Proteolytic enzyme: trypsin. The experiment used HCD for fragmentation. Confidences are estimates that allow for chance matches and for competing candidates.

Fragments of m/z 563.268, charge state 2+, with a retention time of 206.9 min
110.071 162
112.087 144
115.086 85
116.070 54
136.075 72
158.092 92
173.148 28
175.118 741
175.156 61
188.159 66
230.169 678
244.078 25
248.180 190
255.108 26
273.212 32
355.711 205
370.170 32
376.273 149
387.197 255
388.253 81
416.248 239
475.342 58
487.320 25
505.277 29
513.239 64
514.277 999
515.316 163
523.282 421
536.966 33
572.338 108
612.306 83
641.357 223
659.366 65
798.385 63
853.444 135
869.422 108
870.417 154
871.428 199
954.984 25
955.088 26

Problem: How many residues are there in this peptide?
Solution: 7 residues long.

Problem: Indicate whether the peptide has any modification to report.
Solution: Reportable modification: yes; a TMT 6/10/11-plex tag on the N-terminus and phosphorylation on S4.

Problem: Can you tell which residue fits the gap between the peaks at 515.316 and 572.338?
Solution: Between the peaks lies a gap of 57.022, matching glycine (G), for which the residue mass is 57.021.

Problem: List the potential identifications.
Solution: (tmt)-WVGS(ph)PDR
Probability correct: 0.95

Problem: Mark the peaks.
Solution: 112.087 = Imm-R-NH3 | 158.092 = y1-NH3 | 175.118 = y1 | 230.169 = whole tag | 370.170 = y3-NH3 | 387.197 = y3 | 388.253 = a1 | 416.248 = b1 | 487.320 = a2 | 513.239 = y5-H3PO4 | 514.277 = parent-H3PO4++ | 515.316 = b2 | 572.338 = b3 | 612.306 = y6-H3PO4 | 641.357 = b4-H3PO4 | 853.444 = b6-H3PO4

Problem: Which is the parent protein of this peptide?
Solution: Uncharacterized protein (CHLRE_10g440550v5, A0A2K3DAH4), residues 2854 to 2860.

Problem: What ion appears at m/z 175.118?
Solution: The peak at m/z 175.118 is the ion y1, which here means the last residue (R), charge 1+.